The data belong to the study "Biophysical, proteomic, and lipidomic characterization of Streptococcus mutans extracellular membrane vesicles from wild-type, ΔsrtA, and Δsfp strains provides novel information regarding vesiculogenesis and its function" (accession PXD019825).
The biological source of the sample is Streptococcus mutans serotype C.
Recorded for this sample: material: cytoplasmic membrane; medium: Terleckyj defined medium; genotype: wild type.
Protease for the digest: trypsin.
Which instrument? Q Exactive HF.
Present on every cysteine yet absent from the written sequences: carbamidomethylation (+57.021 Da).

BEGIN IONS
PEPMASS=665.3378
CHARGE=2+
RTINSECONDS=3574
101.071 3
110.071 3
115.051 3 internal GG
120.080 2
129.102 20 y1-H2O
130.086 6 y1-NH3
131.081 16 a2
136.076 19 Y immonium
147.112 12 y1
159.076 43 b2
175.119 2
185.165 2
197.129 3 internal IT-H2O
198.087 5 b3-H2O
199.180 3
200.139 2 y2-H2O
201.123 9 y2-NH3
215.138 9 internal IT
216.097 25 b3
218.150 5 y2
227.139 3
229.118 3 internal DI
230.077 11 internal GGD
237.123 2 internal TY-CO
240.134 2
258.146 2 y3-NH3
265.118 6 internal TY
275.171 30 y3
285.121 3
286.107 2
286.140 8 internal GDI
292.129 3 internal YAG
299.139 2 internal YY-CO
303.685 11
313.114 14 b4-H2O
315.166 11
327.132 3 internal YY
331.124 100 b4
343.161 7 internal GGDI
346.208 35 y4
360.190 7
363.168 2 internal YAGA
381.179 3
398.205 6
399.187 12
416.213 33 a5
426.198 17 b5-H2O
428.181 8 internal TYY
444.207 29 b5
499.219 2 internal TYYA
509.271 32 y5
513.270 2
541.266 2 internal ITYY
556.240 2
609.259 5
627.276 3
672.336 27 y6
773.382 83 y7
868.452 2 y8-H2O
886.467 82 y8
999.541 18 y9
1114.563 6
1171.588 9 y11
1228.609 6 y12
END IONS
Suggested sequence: TGGDIITYYAGAK
Confidence: very high
Runners-up: n/a
Theoretical neutral mass: 1328.6612 Da | Precursor mass error: -0.1 ppm | Explained intensity: 89% | Cleavages seen: 12 of 12 | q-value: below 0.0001 | Observed mass: 1328.661 Da | Order taken from the database: none